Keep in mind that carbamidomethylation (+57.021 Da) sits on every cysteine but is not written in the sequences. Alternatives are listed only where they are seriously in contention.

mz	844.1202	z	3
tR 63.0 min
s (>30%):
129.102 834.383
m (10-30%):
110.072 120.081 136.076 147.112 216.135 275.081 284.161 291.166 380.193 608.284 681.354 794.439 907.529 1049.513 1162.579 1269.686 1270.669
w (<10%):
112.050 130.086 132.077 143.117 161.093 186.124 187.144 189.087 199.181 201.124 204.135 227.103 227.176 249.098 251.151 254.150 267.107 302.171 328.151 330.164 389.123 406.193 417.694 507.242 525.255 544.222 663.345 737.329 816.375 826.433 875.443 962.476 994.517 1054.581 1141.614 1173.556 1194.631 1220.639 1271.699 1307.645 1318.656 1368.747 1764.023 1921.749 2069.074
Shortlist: {"TSLIEHLLFSAGVISKPETTDSGK": 0.99}
Source protein: Elongation factor G (TPE_1984, S6A120)
Residues: 22-45
Annotated peaks: 110.07 (Imm-H), 120.08 (Imm-F), 129.10 (y1-H2O), 130.09 (y1-NH3), 147.11 (y1), 161.09 (a2), 186.12 (y2-H2O), 189.09 (b2), 199.18 (LI-CO internal), 201.12 (SL internal), 204.14 (y2), 216.14 (SK internal), 227.10 (PE internal), 227.18 (LI internal), 249.10 (EH-H2O internal), 251.15 (HL internal), 267.11 (EH internal), 284.16 (b3-H2O), 291.17 (y3), 302.17 (b3), 328.15 (PET internal), 380.19 (IEH internal), 406.19 (y4), 417.69 (y8^2+), 507.24 (y5), 525.26 (y10^2+), 544.22 (PETTD internal), 608.28 (y6), 663.35 (b6-H2O), 681.35 (b6), 737.33 (y7), 794.44 (b7), 816.38 (y8-H2O), 834.38 (y8), 907.53 (b8), 962.48 (y9), 1049.51 (y10), 1054.58 (b9), 1141.61 (b10), 1162.58 (y11), 1194.63 (b11-H2O), 1269.69 (b12), 1368.75 (b13)

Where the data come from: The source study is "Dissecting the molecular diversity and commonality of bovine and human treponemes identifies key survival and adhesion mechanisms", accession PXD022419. Sample conditions: organism: Treponema pedis; material: cell pellet. Proteolysis was carried out with trypsin. Instrument of acquisition: Q Exactive.